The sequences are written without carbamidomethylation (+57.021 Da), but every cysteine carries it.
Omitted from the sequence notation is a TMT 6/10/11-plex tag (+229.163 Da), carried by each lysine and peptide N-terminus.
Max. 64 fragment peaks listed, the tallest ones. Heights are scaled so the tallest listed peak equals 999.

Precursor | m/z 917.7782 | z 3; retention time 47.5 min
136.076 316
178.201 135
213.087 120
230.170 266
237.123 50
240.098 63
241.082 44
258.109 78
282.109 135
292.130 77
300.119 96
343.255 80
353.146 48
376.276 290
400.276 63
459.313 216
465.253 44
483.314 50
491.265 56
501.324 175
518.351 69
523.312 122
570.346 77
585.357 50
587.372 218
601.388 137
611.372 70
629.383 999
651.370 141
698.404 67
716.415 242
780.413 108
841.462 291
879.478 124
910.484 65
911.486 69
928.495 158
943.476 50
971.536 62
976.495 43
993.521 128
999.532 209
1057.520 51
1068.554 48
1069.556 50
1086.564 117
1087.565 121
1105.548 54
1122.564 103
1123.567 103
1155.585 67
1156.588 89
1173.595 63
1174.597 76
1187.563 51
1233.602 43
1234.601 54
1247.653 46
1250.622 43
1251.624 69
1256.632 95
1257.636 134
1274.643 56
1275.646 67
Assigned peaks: 376.28 is y1 +K, 523.31 is y2 +M[Oxidation], 651.37 is y3 +Q, 780.41 is y4 +E, 943.48 is y5 +Y, 1057.52 is y6 +N, 343.26 is b1 +L, 400.28 is b2 +G, 501.32 is b3 +T, 629.38 is b4 +Q, 841.46 is b6 +PD, 928.50 is b7 +S, 999.53 is b8 +A, 1086.56 is b9 +S, 1173.60 is b10 +S, 1274.64 is b11 +T, 459.31 is y2-CH4SO, 587.37 is y3-CH4SO, 716.42 is y4-CH4SO, 879.48 is y5-CH4SO, 993.52 is y6-CH4SO, 1122.56 is y7-CH4SO, 1250.62 is y8-CH4SO, 483.31 is b3-H2O, 611.37 is b4-H2O, 910.48 is b7-H2O, 1068.55 is b9-H2O, 1155.59 is b10-H2O, 1256.63 is b11-H2O, 601.39 is a4, 971.54 is a8, 213.09 is internal-PD, 240.10 is internal-QE-H2O, 258.11 is internal-QE, 282.11 is internal-PDS-H2O, 292.13 is internal-YQ, 300.12 is internal-PDS, 136.08 is Y immonium, 230.17 is tag ion, 911.49 is b7-H2O M+1, 1069.56 is b9-H2O M+1, 1087.57 is b9 M+1, 1123.57 is y7-CH4SO M+1, 1156.59 is b10-H2O M+1, 1174.60 is b10 M+1, 1257.64 is b11-H2O M+1, 1275.65 is b11 M+1
First choice: LGTQPDSASSTYQENYEQM[Oxidation]K
Probability correct: 0.99
Mods: oxidation on M19
Monoisotopic mass: 2750.3111 Da
Mass error: +0.6 ppm
Taxon: Mus musculus

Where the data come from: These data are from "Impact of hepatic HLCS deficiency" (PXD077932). Biological source: Mus musculus. Proteins were digested with trypsin. The measurements used Orbitrap Fusion Lumos as the mass spectrometer and HCD for fragmentation.